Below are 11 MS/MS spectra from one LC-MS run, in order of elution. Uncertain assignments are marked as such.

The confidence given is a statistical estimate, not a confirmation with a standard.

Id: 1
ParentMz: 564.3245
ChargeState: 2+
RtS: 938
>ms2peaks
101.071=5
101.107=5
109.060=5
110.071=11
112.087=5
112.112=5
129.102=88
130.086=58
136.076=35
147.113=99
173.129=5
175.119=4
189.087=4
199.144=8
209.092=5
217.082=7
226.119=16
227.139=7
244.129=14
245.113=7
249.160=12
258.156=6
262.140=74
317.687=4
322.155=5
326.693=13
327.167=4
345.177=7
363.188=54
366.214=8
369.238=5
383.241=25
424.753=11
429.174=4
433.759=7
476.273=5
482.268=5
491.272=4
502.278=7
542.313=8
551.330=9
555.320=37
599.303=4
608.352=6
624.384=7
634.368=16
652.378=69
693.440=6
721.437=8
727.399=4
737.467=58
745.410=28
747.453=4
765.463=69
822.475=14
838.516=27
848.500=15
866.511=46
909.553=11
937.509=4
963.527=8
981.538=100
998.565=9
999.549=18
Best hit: (+26)-LSRPATITDK - 85%
Bonds covered: 7 of 9
What each peak is:
101.107,imm K
112.087,imm R-NH3
112.112,a1
129.102,y1-H2O
130.086,y1-NH3
147.113,y1
189.087,internal TD-CO
199.144,a2
217.082,internal TD
227.139,b2
244.129,y2-H2O
245.113,y2-NH3
262.140,y2
317.687,b6-H2O^2
326.693,b6^2
345.177,y3-H2O
363.188,y3
366.214,b3-NH3
383.241,b3
424.753,b8-H2O^2
433.759,b8^2
476.273,y4
482.268,b9-H2O^2
491.272,b9^2
551.330,b5
555.320,parent-H2O^2
599.303,internal PATITD
624.384,a6
634.368,b6-H2O
652.378,b6
727.399,y7-H2O
737.467,a7
745.410,y7
747.453,b7-H2O
765.463,b7
838.516,a8
848.500,b8-H2O
866.511,b8
963.527,b9-H2O
981.538,b9

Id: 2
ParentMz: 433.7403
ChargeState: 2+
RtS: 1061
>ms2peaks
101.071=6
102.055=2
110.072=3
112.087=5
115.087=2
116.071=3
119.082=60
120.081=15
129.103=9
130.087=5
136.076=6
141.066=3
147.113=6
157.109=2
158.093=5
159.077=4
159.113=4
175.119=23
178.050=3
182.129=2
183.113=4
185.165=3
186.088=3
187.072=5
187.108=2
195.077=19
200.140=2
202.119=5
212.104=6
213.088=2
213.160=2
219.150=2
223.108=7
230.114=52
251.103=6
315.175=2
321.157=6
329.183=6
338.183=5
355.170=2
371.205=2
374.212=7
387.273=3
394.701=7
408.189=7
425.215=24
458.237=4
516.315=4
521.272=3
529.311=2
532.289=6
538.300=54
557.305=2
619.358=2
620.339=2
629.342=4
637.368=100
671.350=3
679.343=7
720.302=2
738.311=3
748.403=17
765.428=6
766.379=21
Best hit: TQVLSYR - 99%
Bonds covered: 6 of 6 | Specificity: one end was not made by the enzyme
What each peak is:
101.071,imm Q
112.087,imm R-NH3
136.076,imm Y
157.109,y1-H2O
158.093,y1-NH3
175.119,y1
185.165,internal VL-CO
202.119,a2
212.104,b2-H2O
213.088,b2-NH3
213.160,internal VL
223.108,internal SY-CO
230.114,b2
251.103,internal SY
321.157,y2-NH3
329.183,b3
338.183,y2
374.212,y6-H2O^2
408.189,y3-NH3
425.215,y3
521.272,y4-NH3
538.300,y4
619.358,y5-H2O
620.339,y5-NH3
637.368,y5
748.403,y6-NH3
765.428,y6

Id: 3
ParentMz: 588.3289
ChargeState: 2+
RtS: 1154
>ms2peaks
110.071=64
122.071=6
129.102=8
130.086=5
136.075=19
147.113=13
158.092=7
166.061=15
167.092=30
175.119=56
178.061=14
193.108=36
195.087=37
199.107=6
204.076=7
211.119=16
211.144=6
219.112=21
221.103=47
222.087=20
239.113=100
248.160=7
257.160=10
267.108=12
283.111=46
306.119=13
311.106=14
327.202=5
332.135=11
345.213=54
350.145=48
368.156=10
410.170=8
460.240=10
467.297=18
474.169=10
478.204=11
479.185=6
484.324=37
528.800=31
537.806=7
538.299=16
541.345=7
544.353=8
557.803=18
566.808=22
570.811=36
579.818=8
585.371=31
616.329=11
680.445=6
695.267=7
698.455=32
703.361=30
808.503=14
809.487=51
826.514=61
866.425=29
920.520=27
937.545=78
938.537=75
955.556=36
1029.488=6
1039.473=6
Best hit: THE(-h2o)QLTPLVR - 90%
Bonds covered: 7 of 9
What each peak is:
110.071,imm H
158.092,y1-NH3
175.119,y1
199.107,internal TP
211.119,a2
211.144,internal PL
221.103,b2-H2O
239.113,b2
257.160,y2-NH3
332.135,b3-H2O
350.145,b3
467.297,y4-NH3
478.204,b4
484.324,y4
528.800,y9-H2O^2
537.806,y9^2
579.818,parent-NH3^2
585.371,y5
680.445,y6-H2O
698.455,y6
808.503,y7-H2O
809.487,y7-NH3
826.514,y7
920.520,y8-NH3
937.545,y8

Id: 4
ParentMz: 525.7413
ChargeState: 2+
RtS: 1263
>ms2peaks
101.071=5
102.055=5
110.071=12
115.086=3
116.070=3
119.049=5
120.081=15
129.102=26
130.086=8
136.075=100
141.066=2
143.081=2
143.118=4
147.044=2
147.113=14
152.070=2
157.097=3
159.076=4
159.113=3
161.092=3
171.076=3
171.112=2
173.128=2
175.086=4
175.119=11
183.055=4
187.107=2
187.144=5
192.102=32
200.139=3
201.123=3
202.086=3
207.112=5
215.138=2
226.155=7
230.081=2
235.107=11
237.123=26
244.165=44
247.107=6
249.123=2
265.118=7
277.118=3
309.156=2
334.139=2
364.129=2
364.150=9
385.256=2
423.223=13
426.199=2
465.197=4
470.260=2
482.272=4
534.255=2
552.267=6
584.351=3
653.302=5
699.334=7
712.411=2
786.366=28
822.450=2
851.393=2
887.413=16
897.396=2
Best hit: not identified

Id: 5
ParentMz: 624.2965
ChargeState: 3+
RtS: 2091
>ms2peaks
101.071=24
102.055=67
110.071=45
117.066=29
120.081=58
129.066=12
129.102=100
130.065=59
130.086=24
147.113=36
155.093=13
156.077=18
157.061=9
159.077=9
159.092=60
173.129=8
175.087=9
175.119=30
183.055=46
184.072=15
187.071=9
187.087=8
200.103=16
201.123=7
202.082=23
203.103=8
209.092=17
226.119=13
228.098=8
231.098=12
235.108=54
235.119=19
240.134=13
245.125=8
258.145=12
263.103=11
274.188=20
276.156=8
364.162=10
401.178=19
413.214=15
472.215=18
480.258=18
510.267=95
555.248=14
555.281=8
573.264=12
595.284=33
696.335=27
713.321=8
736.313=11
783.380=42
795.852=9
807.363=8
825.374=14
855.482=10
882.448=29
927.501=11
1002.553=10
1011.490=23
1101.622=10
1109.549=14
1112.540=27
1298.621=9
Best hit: (cam)-SGAQATWTEVSWPHEK - 75%
What each peak is:
101.071,imm Q
102.055,imm E
110.071,imm H
117.066,a1
129.066,internal GA
129.102,y1-H2O
130.086,y1-NH3
147.113,y1
159.092,imm W
184.072,b2-H2O
200.103,internal AQ
202.082,b2
203.103,internal TE-CO
231.098,internal TE
235.119,internal PH
245.125,a3
258.145,y2-H2O
276.156,y2
364.162,internal PHE
401.178,b4
413.214,y3
472.215,b5
510.267,y4
555.248,b6-H2O
573.264,b6
783.380,y6
882.448,y7
1011.490,y8
1112.540,y9
1298.621,y10

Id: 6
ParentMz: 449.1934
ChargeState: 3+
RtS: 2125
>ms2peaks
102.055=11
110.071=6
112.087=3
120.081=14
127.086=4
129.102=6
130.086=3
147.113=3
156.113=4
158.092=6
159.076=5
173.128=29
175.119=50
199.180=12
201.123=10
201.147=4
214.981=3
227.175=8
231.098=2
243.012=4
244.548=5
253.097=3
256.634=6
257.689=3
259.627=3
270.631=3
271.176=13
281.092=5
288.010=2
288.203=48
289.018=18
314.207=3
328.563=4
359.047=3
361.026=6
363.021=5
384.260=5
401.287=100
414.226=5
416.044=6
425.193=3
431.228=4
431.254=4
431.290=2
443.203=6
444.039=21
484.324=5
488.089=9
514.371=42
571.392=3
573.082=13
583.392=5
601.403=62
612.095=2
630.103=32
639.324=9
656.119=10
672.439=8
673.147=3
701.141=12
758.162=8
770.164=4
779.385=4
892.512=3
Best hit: M(ox)NEETASLLLR + an iron(III) ion in place of three protons (+52.911 Da) (site open) - 90%
What each peak is:
102.055,imm E
112.087,imm R-NH3
158.092,y1-NH3
159.076,internal AS
173.128,internal SL-CO
175.119,y1
199.180,internal LL-CO
201.123,internal SL
201.147,y3^2
227.175,internal LL
231.098,internal ET
257.689,y4^2
271.176,y2-NH3
288.203,y2
314.207,internal SLL
384.260,y3-NH3
401.287,y3
416.044,a3
444.039,b3
514.371,y4
573.082,b4
583.392,y5-H2O
601.403,y5
656.119,b5-H2O
672.439,y6

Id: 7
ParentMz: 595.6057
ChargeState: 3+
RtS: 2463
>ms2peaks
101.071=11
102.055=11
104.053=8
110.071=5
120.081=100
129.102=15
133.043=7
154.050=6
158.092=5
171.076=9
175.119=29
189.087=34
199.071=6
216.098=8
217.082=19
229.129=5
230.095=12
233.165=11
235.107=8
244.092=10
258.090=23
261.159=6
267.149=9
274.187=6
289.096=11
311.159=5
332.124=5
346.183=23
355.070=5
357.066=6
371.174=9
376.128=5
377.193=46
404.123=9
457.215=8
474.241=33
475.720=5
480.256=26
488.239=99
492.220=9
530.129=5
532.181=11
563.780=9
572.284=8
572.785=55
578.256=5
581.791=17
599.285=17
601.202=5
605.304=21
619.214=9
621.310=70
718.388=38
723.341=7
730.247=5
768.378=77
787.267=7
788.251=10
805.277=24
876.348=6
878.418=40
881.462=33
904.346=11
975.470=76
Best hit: (cam)-GEC(cam)QSEGVLFFQGNR - 45%; else GE(cam)C(cam)QSEGVLFFQGNR - 25%
Localization is not certain.
What each peak is for the leading candidate:
101.071,imm Q
102.055,imm E
120.081,imm F
133.043,imm C(cam)
158.092,y1-NH3
175.119,y1
189.087,internal SE-CO
199.071,internal SE-H2O
216.098,a2
217.082,internal SE
233.165,internal LF-CO
244.092,b2
261.159,internal LF
289.096,internal C(cam)Q
311.159,y5^2
346.183,y3
376.128,a3
404.123,b3
457.215,y4-NH3
474.241,y4
532.181,b4
601.202,b5-H2O
619.214,b5
621.310,y5
730.247,b6-H2O
768.378,y6
787.267,b7-H2O
788.251,b7-NH3
805.277,b7
876.348,a8
881.462,y7
904.346,b8

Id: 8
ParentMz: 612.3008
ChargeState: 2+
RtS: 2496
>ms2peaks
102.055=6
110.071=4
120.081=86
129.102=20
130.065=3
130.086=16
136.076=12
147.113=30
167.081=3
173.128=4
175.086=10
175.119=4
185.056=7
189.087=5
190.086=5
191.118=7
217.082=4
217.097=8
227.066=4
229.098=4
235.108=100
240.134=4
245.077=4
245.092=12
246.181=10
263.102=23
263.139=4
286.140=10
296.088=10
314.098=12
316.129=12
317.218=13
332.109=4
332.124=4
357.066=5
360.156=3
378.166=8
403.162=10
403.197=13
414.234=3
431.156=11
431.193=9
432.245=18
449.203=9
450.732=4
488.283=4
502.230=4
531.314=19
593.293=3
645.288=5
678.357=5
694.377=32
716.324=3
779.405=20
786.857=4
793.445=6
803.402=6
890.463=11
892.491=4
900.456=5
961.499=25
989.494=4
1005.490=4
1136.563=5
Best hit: DFAN(-nh3)VYVDAVK - 75%
What each peak is:
120.081,imm F
129.102,y1-H2O
130.086,y1-NH3
136.076,imm Y
147.113,y1
235.108,a2
245.092,b2-H2O
246.181,y2
263.102,b2
263.139,internal VY
286.140,internal VDA
316.129,b3-H2O
317.218,y3
360.156,internal N(-nh3)VY
378.166,internal YVD
403.162,a4
414.234,y4-H2O
431.156,b4
431.193,internal AN(-nh3)VY
432.245,y4
449.203,internal YVDA
531.314,y5
694.377,y6
793.445,y7
890.463,y8
961.499,y9

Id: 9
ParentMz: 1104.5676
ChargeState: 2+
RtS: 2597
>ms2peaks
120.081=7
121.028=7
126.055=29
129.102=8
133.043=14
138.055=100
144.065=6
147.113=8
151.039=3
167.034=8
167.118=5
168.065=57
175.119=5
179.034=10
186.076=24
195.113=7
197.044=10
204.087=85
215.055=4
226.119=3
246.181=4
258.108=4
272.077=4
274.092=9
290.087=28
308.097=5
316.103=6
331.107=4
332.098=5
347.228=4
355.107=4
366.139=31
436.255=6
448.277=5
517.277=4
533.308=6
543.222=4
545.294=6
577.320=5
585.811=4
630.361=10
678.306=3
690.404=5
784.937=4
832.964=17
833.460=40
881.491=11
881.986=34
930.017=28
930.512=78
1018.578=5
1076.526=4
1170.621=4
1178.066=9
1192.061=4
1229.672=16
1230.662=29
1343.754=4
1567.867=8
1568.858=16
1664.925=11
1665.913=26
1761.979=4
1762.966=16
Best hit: TSC(cam)PPPPQIPN(deam)TQVIETTVK - 95%
Bonds covered: 13 of 19
What each peak is:
129.102,y1-H2O
133.043,imm C(cam)
147.113,y1
246.181,y2
331.107,b3-H2O
347.228,y3
436.255,internal PPQI
448.277,y4
517.277,internal PPPPQ
533.308,internal PPPQI
543.222,b5
577.320,y5
630.361,internal PPPPQI
690.404,y6
784.937,y14^2
833.460,y15^2
881.986,y16^2
930.512,y17^2
1018.578,y9
1230.662,y11
1343.754,y12
1568.858,y14
1665.913,y15
1762.966,y16

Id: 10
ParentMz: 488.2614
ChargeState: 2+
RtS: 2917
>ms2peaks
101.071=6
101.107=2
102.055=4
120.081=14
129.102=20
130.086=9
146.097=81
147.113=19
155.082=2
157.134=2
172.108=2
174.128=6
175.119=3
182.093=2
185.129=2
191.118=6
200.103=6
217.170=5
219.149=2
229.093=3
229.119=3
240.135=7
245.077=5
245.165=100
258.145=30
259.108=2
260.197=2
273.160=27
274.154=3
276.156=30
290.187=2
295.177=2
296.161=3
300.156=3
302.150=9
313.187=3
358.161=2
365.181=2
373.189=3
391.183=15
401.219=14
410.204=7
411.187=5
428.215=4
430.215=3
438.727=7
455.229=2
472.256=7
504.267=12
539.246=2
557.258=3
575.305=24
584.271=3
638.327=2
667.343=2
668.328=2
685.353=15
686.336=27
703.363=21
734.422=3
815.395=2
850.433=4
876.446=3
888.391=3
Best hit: (+26)-VFQALDEK - 80%
What each peak is:
101.071,imm Q
101.107,imm K
102.055,imm E
120.081,imm F
129.102,y1-H2O
130.086,y1-NH3
147.113,y1
157.134,internal AL-CO
172.108,internal QA-CO
185.129,internal AL
200.103,internal QA
229.119,internal LD
245.077,internal DE
245.165,a2
258.145,y2-H2O
273.160,b2
276.156,y2
300.156,internal ALD
313.187,internal QAL
358.161,internal LDE
391.183,y3
401.219,b3
428.215,internal QALD
455.229,b4-NH3
472.256,b4
504.267,y4
575.305,y5
685.353,y6-H2O
686.336,y6-NH3
703.363,y6
850.433,y7

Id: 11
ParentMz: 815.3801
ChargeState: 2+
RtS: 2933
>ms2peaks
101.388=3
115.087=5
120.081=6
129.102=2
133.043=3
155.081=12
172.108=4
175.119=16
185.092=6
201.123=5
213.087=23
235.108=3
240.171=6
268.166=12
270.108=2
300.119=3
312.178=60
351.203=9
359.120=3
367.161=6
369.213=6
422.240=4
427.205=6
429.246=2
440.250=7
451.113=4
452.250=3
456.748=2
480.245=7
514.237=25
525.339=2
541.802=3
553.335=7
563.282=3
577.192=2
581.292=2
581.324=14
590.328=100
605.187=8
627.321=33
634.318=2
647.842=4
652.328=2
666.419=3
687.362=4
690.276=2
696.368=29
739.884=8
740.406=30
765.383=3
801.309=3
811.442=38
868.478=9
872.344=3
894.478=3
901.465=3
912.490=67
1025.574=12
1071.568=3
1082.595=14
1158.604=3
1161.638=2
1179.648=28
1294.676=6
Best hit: C(triox)SPDPGLTALLSDHR - 90%
Bonds covered: 14 of 14
What each peak is:
155.081,internal PG
175.119,y1
185.092,internal SP
201.123,internal LS
213.087,internal PD
268.166,internal PGL
270.108,internal DPG
300.119,internal SPD
312.178,y2
367.161,internal PDPG
369.213,internal PGLT
427.205,y3
440.250,internal PGLTA
451.113,b4
456.748,y8^2
480.245,internal PDPGL
514.237,y4
541.802,y10^2
553.335,internal PGLTAL
577.192,a6
581.292,internal PDPGLT
581.324,y11-H2O^2
590.328,y11^2
605.187,b6
627.321,y5
647.842,y12^2
687.362,y13-H2O^2
696.368,y13^2
739.884,y14^2
740.406,y6
801.309,b8-H2O
811.442,y7
872.344,b9-H2O
894.478,y8-H2O
912.490,y8
1025.574,y9
1082.595,y10
1161.638,y11-H2O
1179.648,y11
1294.676,y12

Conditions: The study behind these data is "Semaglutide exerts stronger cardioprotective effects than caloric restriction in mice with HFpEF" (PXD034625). Taxonomy: Mus musculus. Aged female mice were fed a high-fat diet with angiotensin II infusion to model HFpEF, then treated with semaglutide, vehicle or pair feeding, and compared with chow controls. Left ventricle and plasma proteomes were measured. Recorded for this sample: material: blood plasma. The peptides come from proteins digested with trypsin. Fragmentation type: HCD.